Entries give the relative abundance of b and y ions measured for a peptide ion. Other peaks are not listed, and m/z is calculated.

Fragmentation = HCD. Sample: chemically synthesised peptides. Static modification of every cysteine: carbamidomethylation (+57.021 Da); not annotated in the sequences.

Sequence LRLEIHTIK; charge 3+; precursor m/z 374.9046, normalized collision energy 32
147.11	32	y(1)
249.66	16	y(4)(2+)
256.66	3	b(4)(2+)
260.20	6	y(2)
270.19	17	b(2)
306.20	9	y(5)(2+)
361.24	16	y(3)
381.73	32	b(6)(2+)
383.28	9	b(3)
432.26	19	b(7)(2+)
488.80	7	b(8)(2+)
498.30	13	y(4)
512.32	100	b(4)
611.39	2	y(5)
625.40	51	b(5)
762.46	5	b(6)

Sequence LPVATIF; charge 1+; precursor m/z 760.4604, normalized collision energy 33
166.09	5	y(1)
211.14	87	b(2)
279.17	25	y(2)
310.21	73	b(3)
380.22	4	y(3)
381.25	93	b(4)
451.26	5	y(4)
482.30	100	b(5)
595.38	25	b(6)
647.38	25	y(6)

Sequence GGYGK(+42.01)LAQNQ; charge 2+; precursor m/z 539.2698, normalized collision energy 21
147.08	35	y(1)
261.12	74	y(2)
278.11	8	b(3)
335.14	8	b(4)
389.18	30	y(3)
460.22	66	y(4)
466.24	3	b(9)(2+)
505.24	100	b(5)
573.30	74	y(5)
618.32	68	b(6)
689.36	34	b(7)
743.40	3	y(6)
817.42	36	b(8)
931.46	20	b(9)